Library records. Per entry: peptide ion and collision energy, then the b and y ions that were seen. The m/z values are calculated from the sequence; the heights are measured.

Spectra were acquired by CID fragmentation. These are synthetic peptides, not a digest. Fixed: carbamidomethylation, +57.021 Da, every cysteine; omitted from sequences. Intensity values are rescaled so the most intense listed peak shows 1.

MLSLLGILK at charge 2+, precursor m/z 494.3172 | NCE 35
245.132 <0.23> <b_2>
260.197 <0.02> <y_2>
332.164 <0.03> <b_3>
373.281 <0.01> <y_3>
428.797 <0.01> <y_8^2>
430.302 <0.11> <y_4>
445.248 <0.02> <b_4>
543.386 <0.09> <y_5>
558.332 <0.04> <b_5>
656.471 <0.07> <y_6>
728.438 <0.02> <b_7>
743.503 <1.00> <y_7>
841.522 <0.02> <b_8>
856.587 <0.12> <y_8>

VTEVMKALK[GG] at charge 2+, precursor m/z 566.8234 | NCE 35
201.123 <0.13> <b_2>
261.156 <0.79> <y_1>
330.166 <0.17> <b_3>
374.240 <0.18> <y_2>
402.244 <0.03> <y_6^2>
429.234 <0.21> <b_4>
436.749 <0.02> <b_8^2>
445.277 <0.24> <y_3>
466.765 <0.19> <y_7^2>
517.289 <0.34> <y_8^2>
560.275 <0.05> <b_5>
573.372 <0.21> <y_4>
688.370 <0.08> <b_6>
704.412 <0.72> <y_5>
759.407 <0.17> <b_7>
803.481 <0.42> <y_6>
872.491 <1.00> <b_8>
932.523 <0.52> <y_7>
1033.571 <0.02> <y_8>

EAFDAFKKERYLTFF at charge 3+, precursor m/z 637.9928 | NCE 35
313.155 <0.31> <y_2>
414.202 <0.04> <y_3>
534.219 <0.08> <b_5>
552.298 <0.08> <y_8^2>
611.814 <0.04> <b_10^2>
616.345 <0.23> <y_9^2>
681.288 <0.08> <b_6>
690.350 <0.19> <y_5>
725.398 <0.27> <y_11^2>
749.888 <0.12> <b_12^2>
782.912 <0.54> <y_12^2>
800.412 <0.23> <b_13^2>
846.451 <0.04> <y_6>
856.446 <1.00> <y_13^2>
873.946 <0.81> <b_14^2>
975.493 <0.04> <y_7>

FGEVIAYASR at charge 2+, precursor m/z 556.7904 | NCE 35
175.119 <0.01> <y_1>
205.097 <0.08> <b_2>
262.151 <0.10> <y_2>
284.148 <0.02> <y_5^2>
333.188 <0.18> <y_3>
334.140 <0.25> <b_3>
340.690 <0.03> <y_6^2>
433.208 <0.39> <b_4>
454.745 <0.21> <y_8^2>
483.256 <0.15> <y_9^2>
496.251 <0.68> <y_4>
546.292 <0.27> <b_5>
567.289 <0.90> <y_5>
617.329 <0.24> <b_6>
680.373 <1.00> <y_6>
779.441 <0.29> <y_7>
780.393 <0.22> <b_7>
851.430 <0.11> <b_8>
908.484 <0.07> <y_8>
938.462 <0.03> <b_9>
965.505 <0.04> <y_9>

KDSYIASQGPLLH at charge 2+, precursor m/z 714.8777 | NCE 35
244.129 <0.11> <b_2>
269.161 <0.10> <y_2>
331.161 <0.03> <b_3>
411.727 <0.01> <y_8^2>
475.733 <0.04> <b_9^2>
479.298 <0.15> <y_4>
494.225 <0.06> <b_4>
524.259 <0.02> <b_10^2>
536.319 <0.44> <y_5>
549.801 <0.03> <y_10^2>
580.801 <0.08> <b_11^2>
593.317 <0.02> <y_11^2>
607.309 <0.33> <b_5>
637.343 <0.06> <b_12^2>
650.830 <0.06> <y_12^2>
664.378 <0.13> <y_6>
678.346 <0.37> <b_6>
751.410 <0.51> <y_7>
765.378 <0.11> <b_7>
822.447 <0.96> <y_8>
893.436 <0.23> <b_8>
935.531 <0.38> <y_9>
950.458 <0.13> <b_9>
1047.510 <0.02> <b_10>
1098.594 <0.11> <y_10>
1160.595 <0.28> <b_11>
1185.626 <0.23> <y_11>
1273.679 <1.00> <b_12>
1300.653 <0.27> <y_12>

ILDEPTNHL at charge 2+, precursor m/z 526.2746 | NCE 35
227.175 <0.27> <b_2>
342.202 <0.12> <b_3>
413.190 <0.02> <y_7^2>
460.727 <0.07> <b_8^2>
469.733 <0.08> <y_8^2>
471.245 <0.21> <b_4>
484.251 <0.02> <y_4>
581.304 <0.48> <y_5>
710.347 <0.11> <y_6>
825.374 <1.00> <y_7>
920.447 <0.02> <b_8>
938.458 <0.07> <y_8>

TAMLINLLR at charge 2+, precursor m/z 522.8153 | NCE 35
173.092 <0.11> <b_2>
175.119 <0.08> <y_1>
288.203 <0.25> <y_2>
304.133 <0.30> <b_3>
401.287 <0.22> <y_3>
417.217 <0.49> <b_4>
436.773 <0.96> <y_7^2>
472.292 <0.49> <y_8^2>
515.330 <0.50> <y_4>
530.301 <0.07> <b_5>
628.414 <1.00> <y_5>
644.344 <0.12> <b_6>
741.498 <0.67> <y_6>
757.428 <0.25> <b_7>
870.512 <0.15> <b_8>
872.539 <0.75> <y_7>

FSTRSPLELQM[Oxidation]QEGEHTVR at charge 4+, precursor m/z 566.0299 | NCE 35
235.108 <0.06> <b_2>
256.651 <0.02> <y_4^2>
276.472 <0.03> <y_7^3>
338.674 <0.02> <b_6^2>
349.683 <0.13> <y_6^2>
368.170 <0.05> <y_9^3>
375.235 <0.03> <y_3>
395.216 <0.17> <b_7^2>
410.856 <0.16> <y_10^3>
414.204 <0.03> <y_7^2>
448.551 <0.63> <y_11^3>
459.738 <0.25> <b_8^2>
478.233 <0.11> <y_8^2>
491.565 <0.10> <y_12^3>
492.257 <0.10> <b_4>
512.294 <0.05> <y_4>
516.280 <0.46> <b_9^2>
551.751 <1.00> <y_9^2>
579.289 <0.03> <b_5>
580.309 <0.17> <b_10^2>
590.621 <0.03> <y_15^3>
615.780 <0.81> <y_10^2>
629.628 <0.02> <b_16^3>
642.655 <0.10> <y_16^3>
653.827 <0.08> <b_11^2>
663.311 <0.05> <b_17^3>
672.322 <0.84> <y_11^2>
676.341 <0.83> <b_6>
696.334 <0.03> <b_18^3>
698.358 <0.05> <y_6>
705.348 <0.70> <y_18^3>
717.856 <0.03> <b_12^2>
736.844 <0.60> <y_12^2>
782.377 <0.06> <b_13^2>
789.425 <0.14> <b_7>
793.386 <0.05> <y_13^2>
885.428 <0.03> <y_15^2>
918.468 <0.29> <b_8>
1031.552 <0.06> <b_9>

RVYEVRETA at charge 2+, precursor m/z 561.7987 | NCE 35
191.103 <0.04> <y_2>
256.177 <0.06> <b_2>
274.645 <0.02> <b_4^2>
402.230 <0.29> <b_6^2>
419.240 <0.11> <b_3>
466.751 <0.32> <b_7^2>
476.246 <0.16> <y_4>
483.748 <0.01> <y_8^2>
517.275 <0.34> <b_8^2>
548.283 <1.00> <b_4>
575.315 <1.00> <y_5>
647.351 <0.21> <b_5>
704.357 <0.05> <y_6>
867.421 <0.21> <y_7>
966.489 <0.21> <y_8>

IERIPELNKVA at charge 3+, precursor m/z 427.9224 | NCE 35
189.123 <0.04> <y_2>
200.121 <0.01> <b_3^2>
216.134 <0.02> <y_4^2>
243.134 <0.34> <b_2>
256.663 <0.06> <b_4^2>
272.676 <0.09> <y_5^2>
305.190 <0.17> <b_5^2>
317.218 <0.04> <y_3>
337.198 <0.01> <y_6^2>
369.711 <0.47> <b_6^2>
385.724 <0.46> <y_7^2>
399.235 <0.11> <b_3>
431.261 <0.01> <y_4>
442.266 <0.01> <y_8^2>
483.274 <0.04> <b_8^2>
512.319 <0.45> <b_4>
520.317 <0.58> <y_9^2>
544.345 <0.39> <y_5>
547.322 <0.20> <b_9^2>
584.838 <1.00> <y_10^2>
596.856 <0.27> <b_10^2>
609.372 <0.03> <b_5>
673.388 <0.06> <y_6>
738.414 <0.21> <b_6>
770.441 <0.05> <y_7>
851.499 <0.04> <b_7>
965.541 <0.03> <b_8>
1093.636 <0.01> <b_9>